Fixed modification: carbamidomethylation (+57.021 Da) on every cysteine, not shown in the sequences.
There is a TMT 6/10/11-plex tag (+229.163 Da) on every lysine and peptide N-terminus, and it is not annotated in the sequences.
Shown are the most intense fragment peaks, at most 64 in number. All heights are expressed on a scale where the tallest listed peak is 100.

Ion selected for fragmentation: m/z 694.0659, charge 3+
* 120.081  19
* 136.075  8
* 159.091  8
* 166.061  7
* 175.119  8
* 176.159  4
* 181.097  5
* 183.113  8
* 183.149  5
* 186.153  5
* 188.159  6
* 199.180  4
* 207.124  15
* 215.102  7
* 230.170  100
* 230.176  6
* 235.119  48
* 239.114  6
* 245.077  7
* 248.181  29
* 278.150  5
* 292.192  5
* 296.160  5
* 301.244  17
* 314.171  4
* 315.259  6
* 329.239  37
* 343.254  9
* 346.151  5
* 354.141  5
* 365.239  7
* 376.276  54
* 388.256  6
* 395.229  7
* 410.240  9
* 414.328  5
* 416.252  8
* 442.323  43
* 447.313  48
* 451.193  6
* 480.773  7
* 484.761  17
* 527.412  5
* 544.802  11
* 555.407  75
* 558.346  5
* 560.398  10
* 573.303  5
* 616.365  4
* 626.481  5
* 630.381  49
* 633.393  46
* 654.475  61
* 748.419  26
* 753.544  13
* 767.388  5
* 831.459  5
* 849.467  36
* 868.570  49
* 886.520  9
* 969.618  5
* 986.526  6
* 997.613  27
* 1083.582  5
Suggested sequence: VLLVVDEPHTDWAK
How sure: high
Mods: only the fixed ones | Molecular formula: C91[13C]8H156N20[15N]2O26 | Intensity explained: 74% | Backbone bonds with an ion: 13 of 13 | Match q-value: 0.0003 | Protein: Synapsin-2 (Syn2, Q63537) | Protein positions: 116-129 | Protein's organism: Rattus norvegicus | Precursor neutral mass: 2079.176 Da | Residues the ladder does not order: none
Annotation:
imm W 159.09
PH-CO internal 207.12
VD internal 215.10
cleaved tag 230.17
PH internal 235.12
HT internal 239.11
DE internal 245.08
a1 301.24
VVD internal 314.17
b1 329.24
HTD internal 354.14
y1 376.28
a2 414.33
b2 442.32
y2 447.31
PHTD internal 451.19
y6-H2O²⁺ 484.76
a3 527.41
b3 555.41
b9²⁺ 616.37
a4 626.48
y3 633.39
b4 654.48
y4 748.42
b5 753.54
y5-H2O 831.46
y5 849.47
b6 868.57
a7 969.62
y6 986.53
b7 997.61
y7 1083.58

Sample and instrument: Taxon: Rattus norvegicus. Recorded for this sample: material: whole brain. Peptides were produced with trypsin as the protease. Instrument and fragmentation method: Orbitrap Fusion, HCD.